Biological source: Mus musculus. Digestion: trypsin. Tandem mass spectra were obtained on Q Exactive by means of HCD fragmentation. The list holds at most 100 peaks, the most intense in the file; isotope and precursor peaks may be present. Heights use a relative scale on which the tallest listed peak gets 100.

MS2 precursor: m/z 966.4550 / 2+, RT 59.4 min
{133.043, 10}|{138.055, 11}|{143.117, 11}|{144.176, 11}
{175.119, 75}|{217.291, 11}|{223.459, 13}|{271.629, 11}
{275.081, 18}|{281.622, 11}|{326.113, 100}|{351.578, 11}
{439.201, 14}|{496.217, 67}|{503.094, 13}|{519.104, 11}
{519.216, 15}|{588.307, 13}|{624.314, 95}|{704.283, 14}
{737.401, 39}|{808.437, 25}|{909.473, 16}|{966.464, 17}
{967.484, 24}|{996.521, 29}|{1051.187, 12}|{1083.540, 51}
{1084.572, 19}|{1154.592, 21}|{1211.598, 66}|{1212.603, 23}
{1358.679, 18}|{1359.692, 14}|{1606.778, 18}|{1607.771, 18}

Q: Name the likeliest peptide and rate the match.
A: GLEC(+57.02)NFGASSTALKGIC(+47.98)R [90%]

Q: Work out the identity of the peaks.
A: {"175.119": "y1", "326.113": "y2", "439.201": "y3", "496.217": "y4", "624.314": "y5", "737.401": "y6", "808.437": "y7", "909.473": "y8", "996.521": "y9", "1083.540": "y10", "1154.592": "y11", "1211.598": "y12", "1358.679": "y13", "1606.778": "b16", "704.283": "b6-NH3", "143.117": "a2", "275.081": "int(C(+57.02)N)", "133.043": "C(cam) immonium", "1212.603": "y12 isotope", "1359.692": "y13 isotope", "1607.771": "b16 isotope"}

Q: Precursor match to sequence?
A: A theoretical m/z of 966.4511 puts the error at +4.0 ppm.

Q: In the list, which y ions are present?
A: y1, y2, y3, y4, y5, y6, y7, y8, y9, y10, y11, y12 and y13.

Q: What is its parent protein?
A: CCN family member 1 (Ccn1, P18406), residues 75 to 92.

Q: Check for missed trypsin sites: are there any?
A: 1, on the C-terminal side of K14.